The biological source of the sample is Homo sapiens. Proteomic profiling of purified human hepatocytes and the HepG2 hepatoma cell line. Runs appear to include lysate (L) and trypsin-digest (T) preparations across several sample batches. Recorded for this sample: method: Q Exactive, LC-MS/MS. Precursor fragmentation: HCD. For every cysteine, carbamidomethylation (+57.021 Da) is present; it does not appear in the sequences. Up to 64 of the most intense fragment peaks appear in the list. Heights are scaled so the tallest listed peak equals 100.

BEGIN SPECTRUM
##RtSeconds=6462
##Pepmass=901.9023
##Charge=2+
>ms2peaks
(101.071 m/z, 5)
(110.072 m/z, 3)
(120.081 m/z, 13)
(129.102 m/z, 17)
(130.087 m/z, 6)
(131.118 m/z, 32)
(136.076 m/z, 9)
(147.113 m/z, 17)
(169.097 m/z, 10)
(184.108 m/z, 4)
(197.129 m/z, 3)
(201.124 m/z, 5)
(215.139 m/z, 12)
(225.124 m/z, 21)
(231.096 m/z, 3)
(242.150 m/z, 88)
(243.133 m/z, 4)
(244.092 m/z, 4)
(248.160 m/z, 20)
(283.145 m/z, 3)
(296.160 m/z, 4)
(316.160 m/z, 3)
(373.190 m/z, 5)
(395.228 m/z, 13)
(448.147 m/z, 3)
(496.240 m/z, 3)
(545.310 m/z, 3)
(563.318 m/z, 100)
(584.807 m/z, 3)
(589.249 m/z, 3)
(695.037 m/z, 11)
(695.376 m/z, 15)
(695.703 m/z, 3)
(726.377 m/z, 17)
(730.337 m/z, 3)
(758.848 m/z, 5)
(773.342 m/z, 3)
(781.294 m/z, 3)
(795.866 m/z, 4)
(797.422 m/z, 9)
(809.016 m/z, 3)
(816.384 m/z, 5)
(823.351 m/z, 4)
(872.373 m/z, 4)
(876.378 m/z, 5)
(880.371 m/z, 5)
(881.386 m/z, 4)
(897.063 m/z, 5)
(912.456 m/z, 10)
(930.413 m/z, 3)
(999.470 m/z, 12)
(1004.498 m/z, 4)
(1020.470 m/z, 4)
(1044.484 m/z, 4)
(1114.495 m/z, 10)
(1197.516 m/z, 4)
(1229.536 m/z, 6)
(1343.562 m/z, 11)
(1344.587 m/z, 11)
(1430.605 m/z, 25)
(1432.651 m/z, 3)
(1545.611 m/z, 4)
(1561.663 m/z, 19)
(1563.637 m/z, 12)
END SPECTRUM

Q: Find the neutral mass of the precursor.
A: The value is 1801.790 Da, the product of (m/z − 1.00728) and 2.

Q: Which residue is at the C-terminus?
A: K, that is, lysine.

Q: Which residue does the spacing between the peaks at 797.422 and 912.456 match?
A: Here the gap is 115.034, a match for aspartate (D) with its residue mass of 115.027.

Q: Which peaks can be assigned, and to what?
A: immonium Q 101.071, immonium F 120.081, y1-H2O 129.102, y1-NH3 130.087, immonium Y 136.076, y1 147.113, PA internal 169.097, b2-NH3 225.124, b2 242.150, y2 248.160, b3 373.190, y3 395.228, MSND internal 448.147, y5-H2O 545.310, y5 563.318, y6 726.377, y7 797.422, y8 912.456, y9 999.470, y10 1114.495, y11 1229.536, y12 1343.562, y13 1430.605, y14 1561.663

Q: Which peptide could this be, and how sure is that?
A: LQMSNDDSDAYPAFTK
Est. probability: 0.99

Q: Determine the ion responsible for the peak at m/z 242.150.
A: Peak m/z 242.150 -> b2: the first 2 residues (LQ), charge 1+.